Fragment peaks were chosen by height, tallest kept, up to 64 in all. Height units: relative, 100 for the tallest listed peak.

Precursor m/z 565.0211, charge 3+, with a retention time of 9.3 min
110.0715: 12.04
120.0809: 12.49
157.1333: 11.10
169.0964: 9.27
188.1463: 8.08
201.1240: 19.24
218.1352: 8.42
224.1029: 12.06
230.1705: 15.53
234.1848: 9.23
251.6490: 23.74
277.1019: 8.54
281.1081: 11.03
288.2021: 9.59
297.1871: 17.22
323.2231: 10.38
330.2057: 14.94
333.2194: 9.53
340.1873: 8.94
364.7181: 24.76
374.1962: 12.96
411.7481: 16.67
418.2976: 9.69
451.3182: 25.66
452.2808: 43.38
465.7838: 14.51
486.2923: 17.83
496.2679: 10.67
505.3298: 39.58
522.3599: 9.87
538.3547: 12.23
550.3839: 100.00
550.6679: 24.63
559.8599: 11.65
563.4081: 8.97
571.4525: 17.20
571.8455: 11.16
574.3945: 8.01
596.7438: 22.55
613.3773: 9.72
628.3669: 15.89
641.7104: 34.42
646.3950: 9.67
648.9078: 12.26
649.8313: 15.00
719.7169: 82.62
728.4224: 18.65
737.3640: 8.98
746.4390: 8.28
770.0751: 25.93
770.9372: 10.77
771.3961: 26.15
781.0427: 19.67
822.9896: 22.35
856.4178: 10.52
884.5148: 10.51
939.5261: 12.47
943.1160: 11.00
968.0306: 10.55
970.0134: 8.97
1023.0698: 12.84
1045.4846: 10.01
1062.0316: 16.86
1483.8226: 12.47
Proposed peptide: (+304.21)-SLPGSLANVVK(+304.21) - 90%
Modified residues: a TMTpro tag on the N-terminus and a TMTpro tag on K11
Chemical formula: C64[13C]14H135N15[15N]4O21
Monoisotopic mass: 1692.0431 Da
Mass error: -1.0 ppm
Explained intensity: 18%
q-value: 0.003
Organism: Homo sapiens
Residues the ladder does not order: S1-L2, P3-S5, L6-V9
Explained peaks: {"550.3839": "y2", "505.3298": "b2", "451.3182": "y1", "728.4224": "b5-H2O", "746.4390": "b5", "574.3945": "a3"}

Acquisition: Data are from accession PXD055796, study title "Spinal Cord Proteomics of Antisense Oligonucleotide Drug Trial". Sample origin: Homo sapiens. Sample conditions: run type: fraction series; material: spinal cord tissue; extract: high-pH reversed-phase peptide fraction; fraction: 25. Cleaved with trypsin. Recorded with HCD fragmentation (instrument: Orbitrap Astral).